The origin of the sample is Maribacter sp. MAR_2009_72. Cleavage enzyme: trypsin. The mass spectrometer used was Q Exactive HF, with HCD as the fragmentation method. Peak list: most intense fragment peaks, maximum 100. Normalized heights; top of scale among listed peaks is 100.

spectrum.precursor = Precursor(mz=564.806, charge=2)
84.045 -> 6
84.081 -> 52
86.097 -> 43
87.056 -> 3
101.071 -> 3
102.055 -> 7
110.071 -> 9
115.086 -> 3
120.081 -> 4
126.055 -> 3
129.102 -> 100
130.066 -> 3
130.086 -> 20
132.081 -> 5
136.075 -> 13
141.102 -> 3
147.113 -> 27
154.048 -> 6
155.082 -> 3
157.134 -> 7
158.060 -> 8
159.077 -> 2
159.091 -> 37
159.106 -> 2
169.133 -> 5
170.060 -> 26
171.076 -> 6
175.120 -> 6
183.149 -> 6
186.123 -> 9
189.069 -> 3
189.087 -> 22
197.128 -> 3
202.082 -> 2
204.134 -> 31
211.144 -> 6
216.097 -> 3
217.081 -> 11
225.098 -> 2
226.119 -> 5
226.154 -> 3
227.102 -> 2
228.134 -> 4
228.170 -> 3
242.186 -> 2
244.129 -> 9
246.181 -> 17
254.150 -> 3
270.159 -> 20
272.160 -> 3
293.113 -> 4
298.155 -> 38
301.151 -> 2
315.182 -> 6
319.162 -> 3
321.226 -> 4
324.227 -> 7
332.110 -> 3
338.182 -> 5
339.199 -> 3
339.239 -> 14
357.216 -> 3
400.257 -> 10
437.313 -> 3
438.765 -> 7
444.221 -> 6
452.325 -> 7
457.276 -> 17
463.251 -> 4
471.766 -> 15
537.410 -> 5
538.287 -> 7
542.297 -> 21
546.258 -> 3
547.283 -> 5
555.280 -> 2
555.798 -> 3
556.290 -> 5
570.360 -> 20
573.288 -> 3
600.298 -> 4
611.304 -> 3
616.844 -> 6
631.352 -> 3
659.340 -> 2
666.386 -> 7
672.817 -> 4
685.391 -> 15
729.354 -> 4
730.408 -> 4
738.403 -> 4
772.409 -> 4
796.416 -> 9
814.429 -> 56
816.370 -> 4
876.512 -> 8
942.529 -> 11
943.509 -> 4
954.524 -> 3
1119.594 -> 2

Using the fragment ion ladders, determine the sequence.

The precursor ion at m/z 564.806 carries charge 2+, so its neutral mass is 1127.597 Da.

Reading from the C-terminal end, the y series starts at water plus a proton (19.018):
y1 147.113: +128.095 = K
y2 204.134: +57.021 = G
y4 400.257: +196.123 = a gap, perhaps P + V
y5 457.276: +57.019 = G
y6 570.360: +113.084 = L/I
y7 685.391: +115.031 = D
y8 814.429: +129.038 = E
y9 942.529: +128.100 = K
Remaining mass between the last y ion and MH+: 186.08 = W

We read the b series from the N-terminus, starting from a proton (1.007):
b2 315.182: +314.175 = a gap, perhaps K + W
b3 444.221: +129.039 = E
b? 729.354: +285.133 = a gap, perhaps E + R, or V + W

Partial sequence: WKEDLG{196.123}GK. L = Leu or Ile.

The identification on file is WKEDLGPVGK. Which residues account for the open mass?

PV weighs 196.121, for the gap of 196.123.
Calculated mass 1127.598 Da; observed 1127.597 Da.

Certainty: 99%
Assigned peaks: 147.113: y1, 204.134: y2, 400.257: y4, 457.276: y5, 570.360: y6, 685.391: y7, 814.429: y8, 942.529: y9, 471.766: y9++, 315.182: b2, 444.221: b3, 729.354: b6, 463.251: b8++, 129.102: y1-H2O, 130.086: y1-NH3, 186.123: y2-H2O, 796.416: y8-H2O, 298.155: b2-NH3, 555.798: prec-H2O++, 556.290: prec-NH3++, 254.150: internal GPV, 84.045: E-H2O immonium, 84.081: K-NH3 immonium, 86.097: L/I immonium, 102.055: E immonium, 159.091: W immonium